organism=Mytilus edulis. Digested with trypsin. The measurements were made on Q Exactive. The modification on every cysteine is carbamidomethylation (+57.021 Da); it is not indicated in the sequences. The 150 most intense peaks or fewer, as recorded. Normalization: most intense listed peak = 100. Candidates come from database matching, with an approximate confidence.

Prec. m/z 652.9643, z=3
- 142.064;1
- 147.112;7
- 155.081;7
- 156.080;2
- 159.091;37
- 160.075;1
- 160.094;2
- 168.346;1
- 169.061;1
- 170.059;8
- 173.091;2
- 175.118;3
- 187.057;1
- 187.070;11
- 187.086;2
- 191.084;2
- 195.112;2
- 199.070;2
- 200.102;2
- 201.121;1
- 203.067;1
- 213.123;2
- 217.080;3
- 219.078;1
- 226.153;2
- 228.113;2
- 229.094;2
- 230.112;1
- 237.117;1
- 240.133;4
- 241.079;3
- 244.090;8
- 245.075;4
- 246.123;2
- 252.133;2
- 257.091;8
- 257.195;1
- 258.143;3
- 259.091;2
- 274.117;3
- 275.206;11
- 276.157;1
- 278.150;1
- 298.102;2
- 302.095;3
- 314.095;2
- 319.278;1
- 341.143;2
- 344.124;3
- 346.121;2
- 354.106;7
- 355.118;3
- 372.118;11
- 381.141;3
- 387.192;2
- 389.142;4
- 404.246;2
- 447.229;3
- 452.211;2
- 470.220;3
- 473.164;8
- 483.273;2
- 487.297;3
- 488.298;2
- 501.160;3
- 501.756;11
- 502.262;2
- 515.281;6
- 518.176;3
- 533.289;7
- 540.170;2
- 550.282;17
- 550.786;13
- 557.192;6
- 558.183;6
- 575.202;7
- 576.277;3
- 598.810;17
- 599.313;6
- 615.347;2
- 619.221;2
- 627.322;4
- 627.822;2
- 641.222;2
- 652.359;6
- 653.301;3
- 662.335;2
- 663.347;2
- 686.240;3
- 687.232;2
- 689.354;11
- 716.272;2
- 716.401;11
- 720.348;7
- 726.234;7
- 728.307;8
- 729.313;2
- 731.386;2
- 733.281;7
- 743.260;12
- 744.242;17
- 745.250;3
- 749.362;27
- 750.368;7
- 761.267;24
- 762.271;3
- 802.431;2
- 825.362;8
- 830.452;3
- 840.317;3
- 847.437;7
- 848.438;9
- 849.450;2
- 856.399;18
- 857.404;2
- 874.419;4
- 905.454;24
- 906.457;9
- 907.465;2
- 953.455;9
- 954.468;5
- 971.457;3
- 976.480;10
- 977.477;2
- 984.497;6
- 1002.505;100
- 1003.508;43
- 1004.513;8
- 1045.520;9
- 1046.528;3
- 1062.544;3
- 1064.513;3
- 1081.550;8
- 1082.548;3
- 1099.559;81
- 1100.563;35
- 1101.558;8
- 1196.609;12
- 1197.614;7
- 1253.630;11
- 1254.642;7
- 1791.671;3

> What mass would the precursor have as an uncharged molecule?
1955.871 Da, obtained as 3 × (m/z − 1.00728).

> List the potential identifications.
WSDEGEGPPPGVSEEEKK - secure

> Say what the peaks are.
y9: 1002.505
y10: 1099.559
y9 13C: 1003.508
imm W: 159.091
y10 13C: 1100.563
y6: 749.362
y8: 905.454
b7: 761.267
y11(2+): 598.810
y10(2+): 550.282
y10(2+) 13C: 550.786
y11: 1196.609
b7-H2O: 743.260
y12: 1253.630
int EG: 187.070
y2: 275.206
y9(2+): 501.756
y8 13C: 906.457
y7: 848.438
y9 13C2: 1004.513
y10-H2O: 1081.550
int GEG: 244.090
y10 13C2: 1101.558
y4: 533.289
int GP: 155.081
y11 13C: 1197.614
y14(2+): 720.348
y6 13C: 750.368
y1: 147.112
y12 13C: 1254.642
b5: 575.202
y11(2+) 13C: 599.313
y9-H2O: 984.497
b5-H2O: 557.192
y4-H2O: 515.281
b3: 389.142
y12(2+): 627.322
int DE: 245.075
y10-H2O 13C: 1082.548
b7 13C: 762.271
int SE: 217.080
b8-H2O: 840.317
b2: 274.117
y4-H2O(2+): 258.143
int DEG: 302.095
int PGVSE: 470.220
int EE-H2O: 241.079
b6-H2O: 686.240
int SE-H2O: 199.070
y12(2+) 13C: 627.822
imm W 13C: 160.094
int GEGP: 341.143
y5: 662.335
y3: 404.246
y8 13C2: 907.465
int GPP: 252.133
int SEE: 346.121
int PP: 195.112
a2: 246.123
y9(2+) 13C: 502.262
int EE: 259.091
y2-H2O: 257.195
int EG-H2O: 169.061
int SD: 203.067